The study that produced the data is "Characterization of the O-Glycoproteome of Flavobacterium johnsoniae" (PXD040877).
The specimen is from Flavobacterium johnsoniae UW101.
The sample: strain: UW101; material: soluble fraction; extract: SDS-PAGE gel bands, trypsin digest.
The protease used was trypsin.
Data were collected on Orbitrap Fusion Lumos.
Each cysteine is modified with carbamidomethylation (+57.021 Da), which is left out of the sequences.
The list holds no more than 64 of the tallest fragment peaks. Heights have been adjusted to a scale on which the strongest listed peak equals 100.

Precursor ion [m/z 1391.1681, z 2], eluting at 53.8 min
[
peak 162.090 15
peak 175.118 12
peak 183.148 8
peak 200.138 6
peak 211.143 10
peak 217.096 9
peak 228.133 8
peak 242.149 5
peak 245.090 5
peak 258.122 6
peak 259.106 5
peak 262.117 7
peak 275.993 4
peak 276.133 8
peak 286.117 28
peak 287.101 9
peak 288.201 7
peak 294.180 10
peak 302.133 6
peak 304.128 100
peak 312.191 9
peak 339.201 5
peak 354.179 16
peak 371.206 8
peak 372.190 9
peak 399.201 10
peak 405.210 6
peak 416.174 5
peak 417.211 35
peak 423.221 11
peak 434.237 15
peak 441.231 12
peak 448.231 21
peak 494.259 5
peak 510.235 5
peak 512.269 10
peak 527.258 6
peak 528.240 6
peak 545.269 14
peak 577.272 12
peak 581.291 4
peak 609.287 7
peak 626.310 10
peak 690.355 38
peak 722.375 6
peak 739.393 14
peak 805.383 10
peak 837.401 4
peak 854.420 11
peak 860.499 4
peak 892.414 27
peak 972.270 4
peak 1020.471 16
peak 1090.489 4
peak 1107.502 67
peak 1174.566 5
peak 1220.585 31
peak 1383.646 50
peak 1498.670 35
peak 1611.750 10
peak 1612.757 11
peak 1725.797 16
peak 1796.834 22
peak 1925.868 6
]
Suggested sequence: [Acetyl]-FNLQPLTEANLDYLSQSDLECLR (possible)
Assigned peaks:
b2: 304.128
y9: 1107.502
y11: 1383.646
y5: 690.355
y12: 1498.670
b3: 417.211
y10: 1220.585
b2-18: 286.117
y7: 892.414
y15: 1796.834
y3: 448.231
y8: 1020.471
y14: 1725.797
a1: 162.090
b4: 545.269
y4: 577.272
y1: 175.118
internal PLTE: 441.231
y13 13C: 1612.757
internal PL: 211.143
internal PLTEA: 512.269
y6: 805.383
internal PLTEAN: 626.310
y13: 1611.750
b3-18: 399.201
internal PLT-18: 294.180
b2-17: 287.101
internal PLT: 312.191
internal PL-28: 183.148
internal NL: 228.133
a2: 276.133
y2: 288.201
internal TEA: 302.133
b4-17: 528.240
internal NL-28: 200.138
y16: 1925.868
b4-18: 527.258
internal LQ: 242.149
internal TEAN: 416.174
internal LQP: 339.201